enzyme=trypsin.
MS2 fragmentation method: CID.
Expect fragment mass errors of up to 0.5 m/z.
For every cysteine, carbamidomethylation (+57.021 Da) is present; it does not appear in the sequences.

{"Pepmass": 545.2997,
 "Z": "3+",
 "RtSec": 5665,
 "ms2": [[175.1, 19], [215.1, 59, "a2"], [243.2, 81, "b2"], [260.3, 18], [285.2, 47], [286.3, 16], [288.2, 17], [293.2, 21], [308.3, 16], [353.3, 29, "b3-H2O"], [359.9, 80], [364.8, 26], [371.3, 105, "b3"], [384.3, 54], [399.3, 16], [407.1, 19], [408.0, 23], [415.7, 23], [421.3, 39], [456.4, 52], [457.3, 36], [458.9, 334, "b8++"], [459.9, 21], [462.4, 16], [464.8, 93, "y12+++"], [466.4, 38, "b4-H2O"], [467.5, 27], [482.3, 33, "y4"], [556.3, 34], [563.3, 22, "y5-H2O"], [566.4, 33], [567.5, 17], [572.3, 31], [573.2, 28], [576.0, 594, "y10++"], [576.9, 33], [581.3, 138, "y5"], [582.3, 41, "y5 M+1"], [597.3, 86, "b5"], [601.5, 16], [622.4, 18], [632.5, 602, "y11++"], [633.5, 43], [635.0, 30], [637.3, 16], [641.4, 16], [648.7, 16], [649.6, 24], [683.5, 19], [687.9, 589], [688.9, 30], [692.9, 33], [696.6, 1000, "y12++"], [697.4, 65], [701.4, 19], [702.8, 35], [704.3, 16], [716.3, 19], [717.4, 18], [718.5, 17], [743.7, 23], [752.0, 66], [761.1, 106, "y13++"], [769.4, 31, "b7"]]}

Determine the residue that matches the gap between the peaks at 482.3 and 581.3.
The spacing comes out at 99.0. That corresponds to valine (V), residue mass 99.1.

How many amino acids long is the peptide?
Number of residues: 14.

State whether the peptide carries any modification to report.
Negative.

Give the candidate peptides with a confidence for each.
LEQLIGDFHVGHIR
Est. probability: 99%
Not ruled out: n/a